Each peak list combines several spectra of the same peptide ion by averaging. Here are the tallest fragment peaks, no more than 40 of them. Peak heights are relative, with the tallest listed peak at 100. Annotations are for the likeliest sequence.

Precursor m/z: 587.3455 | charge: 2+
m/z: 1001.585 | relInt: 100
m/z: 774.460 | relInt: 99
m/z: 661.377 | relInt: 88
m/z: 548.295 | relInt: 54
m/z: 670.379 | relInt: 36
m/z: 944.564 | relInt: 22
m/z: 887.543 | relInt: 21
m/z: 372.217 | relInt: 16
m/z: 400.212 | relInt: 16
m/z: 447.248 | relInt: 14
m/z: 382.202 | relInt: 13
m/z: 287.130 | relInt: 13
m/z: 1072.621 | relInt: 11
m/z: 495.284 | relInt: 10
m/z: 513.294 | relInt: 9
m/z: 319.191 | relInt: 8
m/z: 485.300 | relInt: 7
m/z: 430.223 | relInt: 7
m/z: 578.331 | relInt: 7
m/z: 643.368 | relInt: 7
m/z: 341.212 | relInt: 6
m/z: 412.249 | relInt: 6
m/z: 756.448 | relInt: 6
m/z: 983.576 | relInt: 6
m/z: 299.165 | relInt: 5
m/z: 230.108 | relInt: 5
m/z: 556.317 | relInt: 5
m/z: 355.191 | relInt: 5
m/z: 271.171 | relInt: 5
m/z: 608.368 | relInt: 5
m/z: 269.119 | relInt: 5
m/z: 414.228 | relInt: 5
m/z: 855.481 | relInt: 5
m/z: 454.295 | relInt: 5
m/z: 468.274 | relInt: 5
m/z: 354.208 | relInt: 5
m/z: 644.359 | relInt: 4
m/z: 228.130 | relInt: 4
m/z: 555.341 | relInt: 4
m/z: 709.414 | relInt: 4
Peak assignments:
mz,ion
319.191,y(3) +ATK
447.248,y(4) +Q
548.295,y(5) +T
661.377,y(6) +L
774.460,y(7) +L
887.543,y(8) +L
944.564,y(9) +G
1001.585,y(10) +G
1072.621,y(11) +A
230.108,b(3) +TAG
287.130,b(4) +G
400.212,b(5) +L
513.294,b(6) +L
855.481,b(9) +LTQ
430.223,y(4)-NH3
643.368,y(6)-H2O
644.359,y(6)-NH3
756.448,y(7)-H2O
983.576,y(10)-H2O
269.119,b(4)-H2O
382.202,b(5)-H2O
495.284,b(6)-H2O
608.368,b(7)-H2O
709.414,b(8)-H2O
372.217,a(5)
485.300,a(6)
578.331,prec-H2O^2
228.130,int. GGL
299.165,int. AGGL
341.212,int. GGLL
414.228,int. LTQA
Putative peptide: TAGGLLLTQATK
Estimated confidence: secure
Chemical formula: C51H92N14O17
Matched intensity: 89%
Bond coverage: 9 of 11
Residues the ladder does not order: A10-K12

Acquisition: The analysed material came from Zea mays. These are CID spectra.